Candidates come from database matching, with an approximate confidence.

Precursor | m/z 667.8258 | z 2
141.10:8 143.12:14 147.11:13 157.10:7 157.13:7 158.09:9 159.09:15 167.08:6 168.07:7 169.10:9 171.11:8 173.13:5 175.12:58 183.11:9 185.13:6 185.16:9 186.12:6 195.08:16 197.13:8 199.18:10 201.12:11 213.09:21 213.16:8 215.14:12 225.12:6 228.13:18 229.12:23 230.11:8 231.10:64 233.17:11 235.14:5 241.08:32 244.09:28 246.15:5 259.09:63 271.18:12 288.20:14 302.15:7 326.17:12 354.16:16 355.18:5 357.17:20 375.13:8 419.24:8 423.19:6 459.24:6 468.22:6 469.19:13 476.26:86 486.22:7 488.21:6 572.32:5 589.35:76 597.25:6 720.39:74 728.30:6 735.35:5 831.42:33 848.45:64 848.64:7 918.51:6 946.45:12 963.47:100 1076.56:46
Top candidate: EEIDQMIGMLR, probability 0.99
Formula: C55H95N15O19S2; Explained intensity: 77%; Order not fixed by the main ion series: none
Peak annotations: 963.47 y8; 476.26 y4; 589.35 y5; 720.39 y6; 848.45 y7; 231.10 a2; 259.09 b2; 175.12 y1; 1076.56 y9; 831.42 y7-NH3; 241.08 b2-H2O; 244.09 internal DQ; 229.12 internal ID; 357.17 internal IDQ; 354.16 b3-H2O; 288.20 y2; 143.12 internal IG-CO; 469.19 b4-H2O; 271.18 y2-NH3; 946.45 y8-NH3; 201.12 internal ID-CO; 158.09 y1-NH3; 375.13 internal DQM; 419.24 y3; 171.11 internal IG; 486.22 internal EIDQ; 302.15 internal MIG; 597.25 b5-H2O; 488.21 internal IDQM; 728.30 b6-H2O; 459.24 y4-NH3; 572.32 y5-NH3

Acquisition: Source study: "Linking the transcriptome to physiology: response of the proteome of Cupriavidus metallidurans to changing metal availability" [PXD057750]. Taxon: Cupriavidus metallidurans CH34. Ultrasonication, ultracentrifugation into soluble and membrane fractions, SP3 digestion with trypsin/Lys-C, C18 cleanup; 180 min nanoLC gradient, Orbitrap Exploris 480 with FAIMS, label-free. Experimental condition: medium: Tris-buffered mineral salt medium with sodium gluconate. Protease: trypsin. The measurements used Orbitrap Exploris 480 as the mass spectrometer and HCD for fragmentation.